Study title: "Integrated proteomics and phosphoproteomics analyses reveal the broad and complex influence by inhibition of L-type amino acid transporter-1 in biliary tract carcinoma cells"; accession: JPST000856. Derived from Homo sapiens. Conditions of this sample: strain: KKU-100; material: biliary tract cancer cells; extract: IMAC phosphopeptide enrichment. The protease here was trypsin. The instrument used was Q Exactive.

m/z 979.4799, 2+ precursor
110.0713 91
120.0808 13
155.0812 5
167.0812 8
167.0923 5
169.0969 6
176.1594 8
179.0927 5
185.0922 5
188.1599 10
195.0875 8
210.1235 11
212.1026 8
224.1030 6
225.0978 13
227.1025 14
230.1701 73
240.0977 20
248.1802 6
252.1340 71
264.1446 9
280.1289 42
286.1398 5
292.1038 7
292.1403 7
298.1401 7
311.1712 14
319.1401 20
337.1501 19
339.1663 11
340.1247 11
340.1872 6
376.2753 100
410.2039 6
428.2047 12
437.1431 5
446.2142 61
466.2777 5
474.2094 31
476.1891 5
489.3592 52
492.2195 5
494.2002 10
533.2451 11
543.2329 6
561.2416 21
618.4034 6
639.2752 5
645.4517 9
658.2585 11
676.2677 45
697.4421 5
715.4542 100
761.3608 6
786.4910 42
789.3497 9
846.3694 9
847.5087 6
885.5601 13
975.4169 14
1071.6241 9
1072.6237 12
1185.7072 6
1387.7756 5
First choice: [+42.0106]-ASPGHS[+79.9663]DLGEVAPEIK[+229.1629] [0.60]; else [+42.0106]-AS[+79.9663]PGHSDLGEVAPEIK[+229.1629] [0.35]
From protein: Isoform 2 of Up-regulator of cell proliferation (URGCP, Q8TCY9-2)
Neutral mass: 1956.945 Da
Assigned peaks for the leading candidate: 376.2753 y1 | 489.3592 y2 | 618.4034 y3 | 715.4542 y4 | 786.4910 y5 | 885.5601 y6 | 1071.6241 y8 | 298.1401 b3 | 492.2195 b5 | 697.4421 y4-H2O | 280.1289 b3-H2O | 337.1501 b4-H2O | 474.2094 b5-H2O | 561.2416 b6-H3PO4 | 676.2677 b7-H3PO4 | 789.3497 b8-H3PO4 | 846.3694 b9-H3PO4 | 975.4169 b10-H3PO4 | 155.0812 internal-PG | 167.0812 internal-SP-H2O | 167.0923 internal-GH-CO | 169.0969 internal-AP | 185.0922 internal-SP | 195.0875 internal-GH | 227.1025 internal-PE | 286.1398 internal-DLG | 292.1403 internal-PGH | 340.1872 internal-PEI | 110.0713 H immonium | 230.1701 tag ion